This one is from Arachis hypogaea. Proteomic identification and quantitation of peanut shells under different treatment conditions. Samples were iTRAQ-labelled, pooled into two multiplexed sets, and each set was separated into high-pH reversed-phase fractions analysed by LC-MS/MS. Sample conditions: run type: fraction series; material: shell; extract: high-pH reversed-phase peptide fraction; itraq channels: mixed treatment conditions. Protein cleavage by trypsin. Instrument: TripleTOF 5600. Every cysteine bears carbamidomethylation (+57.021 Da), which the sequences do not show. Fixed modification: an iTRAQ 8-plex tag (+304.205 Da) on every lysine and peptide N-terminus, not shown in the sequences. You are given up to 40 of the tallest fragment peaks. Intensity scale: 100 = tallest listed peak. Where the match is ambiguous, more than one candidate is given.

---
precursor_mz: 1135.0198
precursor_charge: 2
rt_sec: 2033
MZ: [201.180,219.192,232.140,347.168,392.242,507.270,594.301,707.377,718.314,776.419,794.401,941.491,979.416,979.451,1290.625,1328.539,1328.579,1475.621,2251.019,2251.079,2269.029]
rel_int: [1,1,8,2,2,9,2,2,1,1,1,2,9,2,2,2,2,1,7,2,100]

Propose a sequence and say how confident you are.
* SDSLSFSFDNFNQEDGR, probability 99%

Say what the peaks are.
{"232.140": "y2", "347.168": "y3", "392.242": "b1", "507.270": "b2", "594.301": "b3", "707.377": "b4", "718.314": "y6", "776.419": "b5-H2O", "941.491": "b6", "979.416": "y8", "1290.625": "b9", "1328.539": "y11", "1475.621": "y12", "2269.029": "parent"}

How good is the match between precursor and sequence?
The deviation from the calculated m/z of 1135.0192 is +0.6 ppm.

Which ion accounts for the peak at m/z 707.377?
m/z 707.377 corresponds to b4, i.e. the first 4 residues (SDSL), charge 1+.